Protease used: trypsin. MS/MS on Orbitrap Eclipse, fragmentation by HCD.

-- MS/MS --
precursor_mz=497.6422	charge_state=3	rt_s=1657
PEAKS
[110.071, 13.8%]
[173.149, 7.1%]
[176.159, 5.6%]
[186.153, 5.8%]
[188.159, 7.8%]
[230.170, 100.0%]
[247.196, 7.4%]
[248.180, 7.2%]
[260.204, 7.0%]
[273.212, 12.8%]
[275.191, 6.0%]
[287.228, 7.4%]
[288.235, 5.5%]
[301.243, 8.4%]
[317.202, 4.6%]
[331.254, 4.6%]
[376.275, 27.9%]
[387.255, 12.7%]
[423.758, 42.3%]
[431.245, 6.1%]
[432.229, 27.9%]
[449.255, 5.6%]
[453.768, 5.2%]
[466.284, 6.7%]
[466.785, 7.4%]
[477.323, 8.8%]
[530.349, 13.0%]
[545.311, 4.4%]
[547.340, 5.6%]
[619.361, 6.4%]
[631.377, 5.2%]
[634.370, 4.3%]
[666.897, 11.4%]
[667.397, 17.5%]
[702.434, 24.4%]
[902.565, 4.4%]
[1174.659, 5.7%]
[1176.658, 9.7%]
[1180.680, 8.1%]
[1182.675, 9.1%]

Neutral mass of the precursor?
Neutral mass = 3 × (m/z − 1.00728) = 1489.905 Da.

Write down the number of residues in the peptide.
Number of residues: 7.

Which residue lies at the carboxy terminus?
Lysine, written K.

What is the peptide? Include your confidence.
#1 (tmt)-SDK(tmt)PQTK(tmt) [0.99]

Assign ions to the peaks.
{"whole tag": 230.170, "b1": 317.202, "y1": 376.275, "b2": 432.229, "y2": 477.323, "y5++": 530.349, "y4": 702.434}